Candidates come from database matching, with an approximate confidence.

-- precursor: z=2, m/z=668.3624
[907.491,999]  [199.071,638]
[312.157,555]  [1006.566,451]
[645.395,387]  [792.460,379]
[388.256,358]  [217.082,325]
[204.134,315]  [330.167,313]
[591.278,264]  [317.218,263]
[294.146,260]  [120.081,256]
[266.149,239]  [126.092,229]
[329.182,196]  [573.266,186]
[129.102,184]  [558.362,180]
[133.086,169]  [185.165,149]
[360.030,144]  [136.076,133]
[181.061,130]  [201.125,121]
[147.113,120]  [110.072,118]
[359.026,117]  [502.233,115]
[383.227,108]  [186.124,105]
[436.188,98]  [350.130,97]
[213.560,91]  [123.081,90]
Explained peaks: y1+ 147.113, y2+ 204.134, y3+ 317.218, y4+ 388.256, y5+ 558.362, y6+ 645.395, y7+ 792.460, y8+ 907.491, y9+ 1006.566, b2+ 217.082, b3+ 330.167, y1-H2O+ 129.102, y2-H2O+ 186.124, b2-H2O+ 199.071, b3-H2O+ 312.157, internal SL 201.125, internal SK[Acetyl]A 329.182, immonium F 120.081, immonium K(ac)-NH3 126.092
Putative peptide: ESLVDFSK[Acetyl]ALGK
Estimated confidence: 99%
Mods: acetylation on K8 | Formula: C60H98N14O20 | Theoretical neutral mass: 1334.7082 Da | Precursor error: +1.5 ppm | Cleavages seen: 10 of 11 | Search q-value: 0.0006 | From protein: Hydroxyacyl-coenzyme A dehydrogenase, mitochondrial (HADH, Q16836) | Position in protein: 195-206 | Precursor neutral mass: 1334.710 Da | Termini: one end was not made by the enzyme | Order not fixed by the main ion series: E1-S2

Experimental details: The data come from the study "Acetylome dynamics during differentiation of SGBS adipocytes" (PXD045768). The biological material was derived from Homo sapiens. Sample conditions: strain: SGBS; material: differentiating adipocytes (cells); treatment: adipogenic differentiation; extract: acetyl-lysine immunoaffinity enriched peptides. Digestion protease: trypsin. The peptides were measured on Q Exactive HF.